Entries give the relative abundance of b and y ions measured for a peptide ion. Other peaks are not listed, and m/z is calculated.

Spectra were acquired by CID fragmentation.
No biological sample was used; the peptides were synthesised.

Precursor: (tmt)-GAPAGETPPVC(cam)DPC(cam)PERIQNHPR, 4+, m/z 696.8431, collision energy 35
	526.32;3 = b4+
	583.34;2 = b5+
	625.63;2 = y15+++
	657.98;100 = y16+++
	702.35;10 = y11++
	712.38;5 = b6+
	813.43;22 = b7+
	839.88;3 = y13++
	937.94;20 = y15++
	986.47;23 = y16++
	1036.99;1 = y17++

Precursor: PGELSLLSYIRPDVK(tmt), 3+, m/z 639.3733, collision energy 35
	284.12;17 = b3+
	344.22;1 = y4++
	376.28;22 = y1+
	397.21;20 = b4+
	422.27;14 = y5++
	475.34;16 = y2+
	478.81;19 = y6++
	484.24;11 = b5+
	560.34;37 = y7++
	590.37;5 = y3+
	597.32;16 = b6+
	603.86;56 = y8++
	615.35;26 = b11++
	660.40;43 = y9++
	663.87;4 = b12++
	687.42;13 = y4+
	710.41;9 = b7+
	716.94;32 = y10++
	721.39;7 = b13++
	760.46;100 = y11++
	770.92;36 = b14++
	797.44;7 = b8+
	817.00;24 = y12++
	843.52;3 = y5+
	881.52;34 = y13++
	910.03;31 = y14++
	960.50;2 = b9+
	1073.59;1 = b10+
	1119.67;3 = y7+

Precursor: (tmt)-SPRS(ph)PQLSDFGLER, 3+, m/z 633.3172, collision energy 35
	285.68;30 = b3++
	304.16;3 = y2+
	311.17;3 = y5++
	317.20;17 = b1+
	368.68;6 = y6++
	369.18;96 = b4++
	412.20;2 = y7++
	414.26;3 = b2+
	417.25;4 = y3+
	468.74;4 = y8++
	474.27;9 = y4+
	481.74;43 = b6++
	532.77;8 = y9++
	538.28;32 = b7++
	570.36;36 = b3+
	581.79;62 = b8++
	621.34;100 = y5+
	639.31;55 = b9++
	664.80;2 = y11++
	712.84;7 = b10++
	736.36;11 = y6+
	737.35;5 = b4+
	741.35;13 = b11++
	742.85;12 = y12++
	791.37;9 = y13++
	797.90;12 = b12++
	823.39;49 = y7+
	834.41;5 = b5+
	862.42;31 = b13++
	936.48;23 = y8+
	962.47;2 = b6+
	1064.54;2 = y9+
	1075.55;1 = b7+
	1161.59;74 = y10+
	1162.58;49 = b8+